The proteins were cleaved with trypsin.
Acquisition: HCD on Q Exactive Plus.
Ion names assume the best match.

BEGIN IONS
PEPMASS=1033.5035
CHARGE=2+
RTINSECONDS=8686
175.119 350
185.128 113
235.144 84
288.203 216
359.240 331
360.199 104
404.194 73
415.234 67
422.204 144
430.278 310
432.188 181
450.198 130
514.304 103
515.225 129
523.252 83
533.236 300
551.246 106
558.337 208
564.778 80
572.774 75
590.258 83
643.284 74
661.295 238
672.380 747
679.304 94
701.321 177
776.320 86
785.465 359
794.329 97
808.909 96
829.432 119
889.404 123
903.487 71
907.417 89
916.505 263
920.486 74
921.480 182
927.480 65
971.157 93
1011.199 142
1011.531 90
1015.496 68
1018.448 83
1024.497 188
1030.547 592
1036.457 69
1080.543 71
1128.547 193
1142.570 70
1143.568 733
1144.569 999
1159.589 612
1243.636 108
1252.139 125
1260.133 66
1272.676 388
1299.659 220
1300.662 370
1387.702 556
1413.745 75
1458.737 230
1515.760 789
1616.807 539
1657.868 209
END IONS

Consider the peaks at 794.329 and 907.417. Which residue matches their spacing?
The spacing comes out at 113.088. That corresponds to leucine or isoleucine (L/I), residue mass 113.084.

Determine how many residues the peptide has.
It contains 20 residues.

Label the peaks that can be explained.
175.119 y1 +R; 288.203 y2 +L; 359.240 y3 +A; 430.278 y4 +A; 558.337 y5 +Q; 672.380 y6 +N; 785.465 y7 +I; 916.505 y8 +M; 1030.547 y9 +N; 1159.589 y10 +E; 1272.676 y11 +L; 1387.702 y12 +D; 1458.737 y13 +A; 1515.760 y14 +G; 1616.807 y15 +T; 808.909 y15(2+); 450.198 b5; 551.246 b6 +T; 679.304 b8 +GA; 794.329 b9 +D; 907.417 b10 +L; 1036.457 b11 +E; 1142.570 y10-NH3; 432.188 b5-H2O; 533.236 b6-H2O; 590.258 b7-H2O; 661.295 b8-H2O; 776.320 b9-H2O; 889.404 b10-H2O; 1018.448 b11-H2O; 422.204 a5; 523.252 a6; 1024.497 p-H2O(2+); 185.128 int AL

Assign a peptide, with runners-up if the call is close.
GTSGFTGADLENMINQAALR, very high, 99%

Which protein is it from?
ATP-dependent zinc metalloprotease YME1L (YME1L, F3YDF1), residues 501 to 520.

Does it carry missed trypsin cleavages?
None were missed.